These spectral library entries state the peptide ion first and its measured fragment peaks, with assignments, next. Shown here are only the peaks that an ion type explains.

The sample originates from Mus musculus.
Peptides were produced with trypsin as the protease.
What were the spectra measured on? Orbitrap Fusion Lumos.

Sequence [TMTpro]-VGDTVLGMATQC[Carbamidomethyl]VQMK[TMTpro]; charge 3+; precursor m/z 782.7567
• (101.0717, 11) immonium Q
• (104.0533, 28) immonium M
• (173.0928, 9) AT internal
• (230.1150, 16) TQ internal
• (232.1127, 18) C[Carbamidomethyl]V-CO internal
• (260.1079, 8) C[Carbamidomethyl]V internal
• (305.2171, 21) whole tag
• (376.2927, 9) a1+
• (388.1669, 7) QC[Carbamidomethyl]V internal
• (404.2849, 11) b1+
• (451.3230, 68) y1+
• (576.3297, 34) b3+
• (582.3642, 56) y2+
• (659.3741, 16) b4-H2O+
• (677.3810, 59) b4+
• (693.3946, 26) y3-NH3+
• (710.4199, 42) y3+
• (748.4568, 16) a5+
• (758.4496, 11) b5-H2O+
• (776.4520, 100) b5+
• (809.4932, 21) y4+
• (889.5316, 39) b6+
• (946.5581, 74) b7+
• (969.5252, 14) y5+
• (1077.6074, 17) b8+
• (1148.6237, 8) b9+
Estimated confidence: almost certain

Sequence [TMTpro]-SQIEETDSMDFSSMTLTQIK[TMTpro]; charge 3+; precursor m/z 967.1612
• (101.0716, 15) immonium Q
• (104.0540, 18) immonium M
• (120.0816, 39) immonium F
• (305.2167, 23) whole tag
• (451.3231, 100) y1+
• (520.3097, 23) b2+
• (564.4039, 57) y2+
• (633.3912, 42) b3+
• (692.4749, 22) y3+
• (762.4340, 45) b4+
• (793.5074, 21) y4+
• (891.4791, 46) b5+
• (1107.5533, 29) b7+
• (1176.5840, 20) b8-H2O+
• (1440.6523, 17) b10+
• (1441.6656, 19) b10+ isotope
Estimated confidence: almost certain